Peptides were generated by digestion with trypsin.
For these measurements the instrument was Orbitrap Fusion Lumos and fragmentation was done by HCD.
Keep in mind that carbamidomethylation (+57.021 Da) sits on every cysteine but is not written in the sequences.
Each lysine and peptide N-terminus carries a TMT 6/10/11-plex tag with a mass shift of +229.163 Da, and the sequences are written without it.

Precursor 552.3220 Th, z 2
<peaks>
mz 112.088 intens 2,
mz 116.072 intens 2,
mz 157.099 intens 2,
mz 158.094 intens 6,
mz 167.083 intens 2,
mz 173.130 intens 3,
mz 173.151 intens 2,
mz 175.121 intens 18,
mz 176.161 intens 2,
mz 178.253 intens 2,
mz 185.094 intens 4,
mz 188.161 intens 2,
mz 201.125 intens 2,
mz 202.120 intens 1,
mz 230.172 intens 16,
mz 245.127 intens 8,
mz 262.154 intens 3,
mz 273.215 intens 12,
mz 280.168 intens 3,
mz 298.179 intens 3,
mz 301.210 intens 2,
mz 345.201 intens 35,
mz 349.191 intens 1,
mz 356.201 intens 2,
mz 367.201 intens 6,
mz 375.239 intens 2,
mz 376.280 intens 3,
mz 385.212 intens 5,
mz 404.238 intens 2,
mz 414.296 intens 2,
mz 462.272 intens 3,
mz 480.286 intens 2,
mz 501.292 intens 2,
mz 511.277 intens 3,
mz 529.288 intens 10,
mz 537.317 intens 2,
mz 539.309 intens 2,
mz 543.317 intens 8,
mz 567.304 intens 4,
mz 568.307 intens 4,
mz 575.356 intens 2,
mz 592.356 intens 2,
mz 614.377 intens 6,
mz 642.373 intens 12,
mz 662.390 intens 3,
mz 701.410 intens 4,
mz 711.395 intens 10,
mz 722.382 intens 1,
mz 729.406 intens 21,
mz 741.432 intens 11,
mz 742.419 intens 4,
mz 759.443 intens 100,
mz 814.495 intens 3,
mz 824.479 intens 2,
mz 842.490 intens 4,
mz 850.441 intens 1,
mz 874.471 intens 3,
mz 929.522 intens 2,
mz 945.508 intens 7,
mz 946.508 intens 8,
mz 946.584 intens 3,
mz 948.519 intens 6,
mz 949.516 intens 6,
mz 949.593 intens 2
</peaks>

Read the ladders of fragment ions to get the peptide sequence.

Charge 2+ and m/z 552.3220 put the neutral mass of the precursor at 1102.629 Da.

From the C-terminus, the y series, with water plus one proton (19.018) as its origin:
y1 175.121: +156.103 = R
y2 262.154: +87.033 = S
y3 375.239: +113.085 = L/I
y4 462.272: +87.033 = S
y5 575.356: +113.084 = L/I
y6 662.390: +87.034 = S
y7 759.443: +97.053 = P
Subtract the last y ion from the whole peptide (MH+): 344.19 = D with the terminal +229.16

b series | from N-terminus | start H+ (1.007):
b1 345.201: +344.194 = D with the terminal +229.16
b3 529.288: +184.087 = a gap consistent with P + S
b4 642.373: +113.085 = L/I
b5 729.406: +87.033 = S
b6 842.490: +113.084 = L/I
b7 929.522: +87.032 = S
Interval from the last b ion to the full peptide (MH+ less H2O): 156.10 = R

Match: DPSLSISR, calculated mass 1102.619 Da. The steps do not tell L from I, so the letters chosen there are not shown by the ladders.

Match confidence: 99%
Fragment matches:
112.088 → R-NH3 immonium
157.099 → internal PS-CO
158.094 → y1-NH3
167.083 → internal PS-H2O
173.130 → internal SL-CO
175.121 → y1
185.094 → internal PS
201.125 → internal SL
230.172 → tag ion
245.127 → y2-NH3
262.154 → y2
280.168 → internal PSL-H2O
298.179 → internal PSL
345.201 → b1
375.239 → y3
385.212 → internal PSLS
462.272 → y4
501.292 → a3
511.277 → b3-H2O
529.288 → b3
543.317 → parent-H2O²⁺
575.356 → y5
614.377 → a4
642.373 → b4
662.390 → y6
701.410 → a5
711.395 → b5-H2O
729.406 → b5
741.432 → y7-H2O
742.419 → y7-NH3
759.443 → y7
814.495 → a6
824.479 → b6-H2O
842.490 → b6
929.522 → b7